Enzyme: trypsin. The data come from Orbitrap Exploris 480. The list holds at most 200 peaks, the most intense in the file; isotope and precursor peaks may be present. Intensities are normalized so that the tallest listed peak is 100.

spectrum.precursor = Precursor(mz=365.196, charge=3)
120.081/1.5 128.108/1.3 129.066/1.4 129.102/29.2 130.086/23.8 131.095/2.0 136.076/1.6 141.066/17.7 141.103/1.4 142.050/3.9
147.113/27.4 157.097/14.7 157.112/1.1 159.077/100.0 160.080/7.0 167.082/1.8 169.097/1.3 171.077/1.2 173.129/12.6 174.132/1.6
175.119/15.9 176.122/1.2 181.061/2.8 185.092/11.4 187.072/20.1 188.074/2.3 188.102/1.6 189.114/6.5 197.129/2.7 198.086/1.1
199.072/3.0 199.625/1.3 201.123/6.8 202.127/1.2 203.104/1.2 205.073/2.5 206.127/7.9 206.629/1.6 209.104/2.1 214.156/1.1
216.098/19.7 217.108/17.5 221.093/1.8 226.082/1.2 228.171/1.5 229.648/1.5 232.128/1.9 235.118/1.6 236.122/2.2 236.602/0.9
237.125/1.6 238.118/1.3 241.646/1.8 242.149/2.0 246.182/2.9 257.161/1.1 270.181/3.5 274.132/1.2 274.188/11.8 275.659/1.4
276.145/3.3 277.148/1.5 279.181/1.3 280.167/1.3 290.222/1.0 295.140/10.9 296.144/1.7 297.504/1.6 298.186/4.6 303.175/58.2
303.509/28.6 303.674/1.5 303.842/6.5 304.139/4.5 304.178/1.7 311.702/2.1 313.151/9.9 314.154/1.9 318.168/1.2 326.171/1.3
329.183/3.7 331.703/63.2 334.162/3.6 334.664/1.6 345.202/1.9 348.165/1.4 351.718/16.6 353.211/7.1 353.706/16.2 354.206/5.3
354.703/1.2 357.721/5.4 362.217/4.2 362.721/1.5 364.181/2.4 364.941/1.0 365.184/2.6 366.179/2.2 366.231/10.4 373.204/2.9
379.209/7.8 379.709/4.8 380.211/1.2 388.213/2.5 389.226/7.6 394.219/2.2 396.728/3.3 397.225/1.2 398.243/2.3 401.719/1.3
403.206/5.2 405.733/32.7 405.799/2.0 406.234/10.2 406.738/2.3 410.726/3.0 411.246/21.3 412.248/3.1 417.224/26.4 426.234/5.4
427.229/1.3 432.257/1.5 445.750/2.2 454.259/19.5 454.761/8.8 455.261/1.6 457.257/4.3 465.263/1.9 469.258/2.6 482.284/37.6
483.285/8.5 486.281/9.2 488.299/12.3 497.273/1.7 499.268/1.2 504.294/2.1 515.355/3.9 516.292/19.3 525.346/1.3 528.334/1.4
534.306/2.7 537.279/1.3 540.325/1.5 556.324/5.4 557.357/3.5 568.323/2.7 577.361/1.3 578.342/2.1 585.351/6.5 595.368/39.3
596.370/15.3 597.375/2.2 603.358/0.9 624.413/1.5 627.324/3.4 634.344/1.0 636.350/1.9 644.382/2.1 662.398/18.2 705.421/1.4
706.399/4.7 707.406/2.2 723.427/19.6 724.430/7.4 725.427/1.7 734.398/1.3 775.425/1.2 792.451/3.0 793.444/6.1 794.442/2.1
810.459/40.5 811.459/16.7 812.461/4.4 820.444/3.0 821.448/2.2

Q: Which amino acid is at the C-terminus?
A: R (arginine).

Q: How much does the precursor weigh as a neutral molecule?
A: 1092.566 Da = 3 × (m/z − 1.00728).

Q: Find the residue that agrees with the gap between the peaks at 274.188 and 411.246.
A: Between the peaks lies a gap of 137.058, matching histidine (H), for which the residue mass is 137.059.

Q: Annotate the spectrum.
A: internal AP-CO 141.103, internal PS-CO 157.097, a2 159.077, a2 M+1 160.080, internal PS-H2O 167.082, internal AP 169.097, y1 175.119, y1 M+1 176.122, internal PS 185.092, b2 187.072, b2 M+1 188.074, internal SQ-CO 188.102, internal SQ-H2O 198.086, y3²⁺ 206.127, y3²⁺ M+1 206.629, internal AH 209.104, internal QL-CO 214.156, internal SQ 216.098, y4²⁺ 241.646, internal QL 242.149, y2-NH3 257.161, y2 274.188, internal PSQ-H2O 295.140, internal PSQ-H2O M+1 296.144, y5²⁺ 298.186, y8³⁺ 303.175, y8³⁺ M+1 303.509, y8³⁺ M+2 303.842, y8³⁺ M+3 304.178, internal PSQ 313.151, internal PSQ M+1 314.154, internal SQL 329.183, y6-NH3²⁺ 353.706, y6-NH3²⁺ M+1 354.206, y6²⁺ 362.217, y6²⁺ M+1 362.721, y3-NH3 394.219, y7-H2O²⁺ 396.728, y7-H2O²⁺ M+1 397.225, y7²⁺ 405.733, y7²⁺ M+1 406.234, y7²⁺ M+2 406.738, y3 411.246, y3 M+1 412.248, internal PSQL 426.234, y8-NH3²⁺ 445.750, y8²⁺ 454.259, y8²⁺ M+1 454.761, y8²⁺ M+2 455.261, y4 482.284, y4 M+1 483.285, internal PSQLA 497.273, y5-NH3 578.342, y5 595.368, y5 M+1 596.370, y5 M+2 597.375, y6-NH3 706.399, y6-NH3 M+1 707.406, y6 723.427, y6 M+1 724.430, y6 M+2 725.427, y7-H2O 792.451, y7 810.459, y7 M+1 811.459, y7 M+2 812.461

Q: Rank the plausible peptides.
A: DAPSQLAHVR, very strong